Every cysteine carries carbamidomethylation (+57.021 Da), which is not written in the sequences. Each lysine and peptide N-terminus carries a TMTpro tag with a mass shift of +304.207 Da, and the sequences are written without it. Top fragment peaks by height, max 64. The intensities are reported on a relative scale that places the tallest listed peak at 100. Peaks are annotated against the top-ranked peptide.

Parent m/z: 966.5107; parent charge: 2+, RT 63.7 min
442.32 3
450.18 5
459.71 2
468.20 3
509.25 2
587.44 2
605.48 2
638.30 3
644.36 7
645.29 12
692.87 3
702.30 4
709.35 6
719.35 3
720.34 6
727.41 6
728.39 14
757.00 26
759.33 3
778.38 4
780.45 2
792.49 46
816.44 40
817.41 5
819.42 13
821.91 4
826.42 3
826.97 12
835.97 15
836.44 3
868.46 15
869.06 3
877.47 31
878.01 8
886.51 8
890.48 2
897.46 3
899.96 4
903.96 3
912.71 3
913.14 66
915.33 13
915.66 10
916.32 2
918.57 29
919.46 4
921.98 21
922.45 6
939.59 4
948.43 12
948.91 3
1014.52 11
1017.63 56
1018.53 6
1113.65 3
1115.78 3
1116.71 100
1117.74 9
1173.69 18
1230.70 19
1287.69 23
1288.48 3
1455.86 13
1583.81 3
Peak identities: b7 1116.71, b17-H2O²⁺ 913.14, b6 1017.63, b14²⁺ 792.49, y11 816.44, b16-H2O²⁺ 877.47, b5 918.57, b13²⁺ 757.00, b10 1287.69, b17²⁺ 921.98, b9 1230.70, b8 1173.69, b15²⁺ 835.97, b12²⁺ 728.39, b4 819.42, b12 1455.86, y12 915.33, b15-H2O²⁺ 826.97, y8 645.29, y13 1014.52, b7 M+1 1117.74, b6 M+1 1018.53, b3 720.34, y11 M+1 817.41, b5 M+1 919.46, y10 759.33, y12-H2O 897.46, y14 1113.65, b14 1583.81, b1 442.32, b2 605.48, b2-H2O 587.44, a5 890.48
Candidates, best first:
1. HYDVVVVGGGPAGASTAA [99%]
Modified residues: only the fixed ones | Formula: C79[13C]7H135N21[15N]2O27 | Theoretical neutral mass: 1931.0073 Da | Precursor mass error: -0.3 ppm | Matched intensity: 81% | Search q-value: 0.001 | Protein: FAD-binding protein (KY5_6674, A0A291QJE3) | Residues: 7-24 | Species: Streptomyces formicae | Neutral mass: 1931.007 Da | Residues the ladder does not order: P11-A12, T16-A17

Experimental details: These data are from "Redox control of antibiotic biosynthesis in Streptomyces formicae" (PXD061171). Sampled organism(s): Streptomyces formicae. Sample conditions: material: whole-cell biomass; medium: SFM agar; time: 5 days growth. Proteolysis was carried out with trypsin. Setup: Orbitrap Eclipse, CID. Expect fragment mass errors of up to 0.5 m/z.